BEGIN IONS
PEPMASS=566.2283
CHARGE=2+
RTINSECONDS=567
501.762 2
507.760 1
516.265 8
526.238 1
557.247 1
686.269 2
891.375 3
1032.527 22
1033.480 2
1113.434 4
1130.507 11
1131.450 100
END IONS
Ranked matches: {"(-17.03)-QESTEY(+79.97)RR": "tentative, 60%"}
Annotated peaks:
891.375 y6
686.269 y4-NH3
1131.450 precursor

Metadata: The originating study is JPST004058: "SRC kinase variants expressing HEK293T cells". The sample was sourced from Homo sapiens. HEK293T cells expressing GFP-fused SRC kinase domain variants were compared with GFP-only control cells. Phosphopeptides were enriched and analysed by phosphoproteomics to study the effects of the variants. Sample details: strain: HEK293T; material: cell lysate; extract: TiO2 phosphopeptide enrichment. Peptides were produced with trypsin as the protease.